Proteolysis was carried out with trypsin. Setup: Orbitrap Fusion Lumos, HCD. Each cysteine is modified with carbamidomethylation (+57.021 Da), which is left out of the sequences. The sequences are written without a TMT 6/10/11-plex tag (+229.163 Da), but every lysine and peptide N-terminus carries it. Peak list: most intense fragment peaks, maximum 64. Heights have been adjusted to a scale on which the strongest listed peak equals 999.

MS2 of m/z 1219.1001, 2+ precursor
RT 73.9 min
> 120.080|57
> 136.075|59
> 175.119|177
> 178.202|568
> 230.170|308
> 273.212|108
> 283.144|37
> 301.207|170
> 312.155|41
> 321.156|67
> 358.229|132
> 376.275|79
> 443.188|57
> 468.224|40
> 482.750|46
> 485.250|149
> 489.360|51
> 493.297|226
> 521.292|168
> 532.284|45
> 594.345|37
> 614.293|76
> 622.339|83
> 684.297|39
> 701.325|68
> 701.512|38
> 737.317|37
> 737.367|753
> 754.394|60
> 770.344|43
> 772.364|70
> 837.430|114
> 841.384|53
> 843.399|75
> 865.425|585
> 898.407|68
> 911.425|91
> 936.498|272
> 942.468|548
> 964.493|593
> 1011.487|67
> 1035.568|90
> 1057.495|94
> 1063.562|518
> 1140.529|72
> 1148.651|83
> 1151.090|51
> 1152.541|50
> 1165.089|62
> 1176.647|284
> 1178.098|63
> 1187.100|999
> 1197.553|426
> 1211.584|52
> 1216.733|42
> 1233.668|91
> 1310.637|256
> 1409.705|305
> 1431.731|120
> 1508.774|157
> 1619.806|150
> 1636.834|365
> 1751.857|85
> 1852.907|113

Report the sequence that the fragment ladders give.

Precursor m/z 1219.1001, charge 2+, neutral mass 2436.186 Da.

y series, C-terminal residue first, counted from water plus a proton (19.018):
y1 175.119: +156.101 = R
y3 485.250: +310.131 = possibly F + Y
y4 614.293: +129.043 = E
y5 701.325: +87.032 = S
y6 772.364: +71.039 = A
y7 843.399: +71.035 = A
y8 942.468: +99.069 = V
y9 1057.495: +115.027 = D
Difference between MH+ and the last y ion: 1379.70 = an unassigned stretch

b series, read from the N-terminus, beginning at a proton (1.007):
b1 301.207: +300.200 = A with the terminal +229.16
b2 358.229: +57.022 = G
b3 521.292: +163.063 = Y
b4 622.339: +101.047 = T
b5 737.367: +115.028 = D
b6 865.425: +128.058 = Q
b7 964.493: +99.068 = V
b8 1063.562: +99.069 = V
b9 1176.647: +113.085 = L/I
b10 1233.668: +57.021 = G

Across the two ladders, b 1233.668 to the complement of y 1057.495: 147.04 = M(+15.99)

What the steps support is AGYTDQVVLGM[+15.9949]DVAASE(310.131 Da)R; they leave the rest open. I and L are not distinguished.

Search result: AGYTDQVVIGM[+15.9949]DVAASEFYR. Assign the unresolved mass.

Gap 310.131 -> FY (310.132)
Whole peptide: calculated 2436.183 Da, measured 2436.186.

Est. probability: 99%
Fragment assignments: 175.12 y1; 485.25 y3; 614.29 y4; 701.33 y5; 772.36 y6; 843.40 y7; 942.47 y8; 1057.50 y9; 301.21 b1; 358.23 b2; 521.29 b3; 622.34 b4; 737.37 b5; 865.43 b6; 964.49 b7; 1063.56 b8; 1176.65 b9; 1233.67 b10; 321.16 y2-NH3; 468.22 y3-NH3; 684.30 y5-NH3; 1140.53 y10-CH4SO; 1197.55 y11-CH4SO; 1310.64 y12-CH4SO; 1409.71 y13-CH4SO; 1508.77 y14-CH4SO; 1636.83 y15-CH4SO; 1751.86 y16-CH4SO; 1852.91 y17-CH4SO; 1431.73 b12-CH4SO; 273.21 a1; 493.30 a3; 594.35 a4; 837.43 a6; 936.50 a7; 1035.57 a8; 1148.65 a9; 1187.10 precursor-CH4SO(2+); 120.08 imm(F); 136.08 imm(Y); 230.17 tag ion